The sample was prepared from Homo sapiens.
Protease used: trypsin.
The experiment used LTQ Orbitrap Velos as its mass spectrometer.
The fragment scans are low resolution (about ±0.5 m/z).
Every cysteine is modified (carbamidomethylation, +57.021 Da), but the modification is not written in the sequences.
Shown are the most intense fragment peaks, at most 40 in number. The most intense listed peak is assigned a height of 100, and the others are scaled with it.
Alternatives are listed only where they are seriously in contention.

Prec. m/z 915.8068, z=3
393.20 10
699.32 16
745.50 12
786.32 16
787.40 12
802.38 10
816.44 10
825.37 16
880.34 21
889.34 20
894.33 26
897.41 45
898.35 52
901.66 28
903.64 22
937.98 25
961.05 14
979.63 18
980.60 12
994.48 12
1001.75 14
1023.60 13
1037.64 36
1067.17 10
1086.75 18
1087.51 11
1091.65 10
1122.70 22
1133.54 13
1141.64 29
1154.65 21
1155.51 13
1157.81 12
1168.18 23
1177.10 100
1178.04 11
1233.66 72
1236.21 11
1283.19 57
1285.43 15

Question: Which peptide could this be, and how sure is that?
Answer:
#1 DDEAAAVALSSLIHALDDLDM(ox)VAIVR(+6) - 99%

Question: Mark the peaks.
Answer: y3 393.20 | y13++ 745.50 | y14++ 802.38 | y7 825.37 | b19++ 961.05 | y19++ 1037.64 | y21++ 1122.70 | b22++ 1141.64 | b23-H2O++ 1168.18 | b23++ 1177.10 | b24++ 1233.66 | b25++ 1283.19